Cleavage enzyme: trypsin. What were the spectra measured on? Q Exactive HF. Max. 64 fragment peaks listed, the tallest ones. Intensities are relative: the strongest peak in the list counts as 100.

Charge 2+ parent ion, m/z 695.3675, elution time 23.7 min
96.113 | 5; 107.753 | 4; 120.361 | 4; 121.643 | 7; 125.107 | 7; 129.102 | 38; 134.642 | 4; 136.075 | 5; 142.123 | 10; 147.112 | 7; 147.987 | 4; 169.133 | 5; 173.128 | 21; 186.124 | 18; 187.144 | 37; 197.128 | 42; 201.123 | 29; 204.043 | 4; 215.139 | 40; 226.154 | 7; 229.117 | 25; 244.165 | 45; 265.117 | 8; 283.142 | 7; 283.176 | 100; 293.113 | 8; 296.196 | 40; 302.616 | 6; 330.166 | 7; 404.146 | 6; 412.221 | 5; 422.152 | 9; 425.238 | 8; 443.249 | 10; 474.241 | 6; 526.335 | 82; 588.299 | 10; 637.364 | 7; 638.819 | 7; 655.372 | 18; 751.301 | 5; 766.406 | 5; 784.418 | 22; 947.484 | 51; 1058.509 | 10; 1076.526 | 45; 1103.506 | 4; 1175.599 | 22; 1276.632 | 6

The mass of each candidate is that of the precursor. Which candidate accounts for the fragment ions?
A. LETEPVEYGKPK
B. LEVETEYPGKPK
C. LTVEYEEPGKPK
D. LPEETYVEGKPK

C

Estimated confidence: firm, 99%
Annotation: 147.112 -> y1, 244.165 -> y2, 526.335 -> y5, 655.372 -> y6, 784.418 -> y7, 947.484 -> y8, 474.241 -> y8²⁺, 1076.526 -> y9, 1175.599 -> y10, 588.299 -> y10²⁺, 1276.632 -> y11, 638.819 -> y11²⁺, 215.139 -> b2, 443.249 -> b4, 129.102 -> y1-H2O, 226.154 -> y2-H2O, 637.364 -> y6-H2O, 766.406 -> y7-H2O, 1058.509 -> y9-H2O, 197.128 -> b2-H2O, 296.196 -> b3-H2O, 425.238 -> b4-H2O, 187.144 -> a2, 173.128 -> TV-CO internal, 186.124 -> GK internal, 201.123 -> TV internal, 229.117 -> VE internal, 265.117 -> EY-CO internal, 283.176 -> PGK internal, 293.113 -> EY internal, 330.166 -> TVE internal, 404.146 -> EYE-H2O internal, 412.221 -> EPGK internal, 422.152 -> EYE internal, 136.075 -> immonium Y